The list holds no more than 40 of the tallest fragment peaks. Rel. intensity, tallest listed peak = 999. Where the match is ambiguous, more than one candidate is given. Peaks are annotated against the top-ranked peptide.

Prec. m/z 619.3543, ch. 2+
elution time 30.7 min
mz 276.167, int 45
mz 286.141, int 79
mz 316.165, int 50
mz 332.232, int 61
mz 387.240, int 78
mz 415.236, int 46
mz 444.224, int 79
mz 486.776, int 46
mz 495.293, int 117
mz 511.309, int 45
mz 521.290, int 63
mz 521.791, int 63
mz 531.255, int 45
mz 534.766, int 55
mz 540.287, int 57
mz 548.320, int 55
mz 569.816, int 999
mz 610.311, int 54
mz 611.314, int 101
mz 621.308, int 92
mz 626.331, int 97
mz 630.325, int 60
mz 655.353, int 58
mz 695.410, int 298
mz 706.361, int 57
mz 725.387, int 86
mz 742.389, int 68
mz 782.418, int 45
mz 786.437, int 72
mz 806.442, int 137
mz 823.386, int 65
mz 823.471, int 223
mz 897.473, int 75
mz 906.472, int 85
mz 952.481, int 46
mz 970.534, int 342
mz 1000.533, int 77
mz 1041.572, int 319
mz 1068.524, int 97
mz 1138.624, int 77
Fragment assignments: y2 +K[+57.0215]K 332.23, y3 +Y 495.29, y5 +SI 695.41, y6 +Q 823.47, y7 +F 970.53, y8 +A 1041.57, y8^2 521.29, y9 +P 1138.62, y9^2 569.82, b4 415.24, b6 +QS 630.33, b8 +IY 906.47, y6-17 806.44, a4 387.24, int. PAF 316.17, int. PAFQ 444.22, int. PAFQS 531.26, y8^2 M+1 521.79
Call: VPAFQSIYK[+57.0215]K
Match confidence: favoured, 70%
Precursor neutral mass: 1236.694 Da

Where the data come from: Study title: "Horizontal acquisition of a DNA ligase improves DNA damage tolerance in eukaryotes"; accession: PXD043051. The sample was prepared from Adineta vaga. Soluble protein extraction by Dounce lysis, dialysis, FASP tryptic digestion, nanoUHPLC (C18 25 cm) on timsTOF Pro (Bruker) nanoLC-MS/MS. Recorded for this sample: material: whole animal soluble protein extract. The digesting enzyme was trypsin. The data come from timsTOF Pro.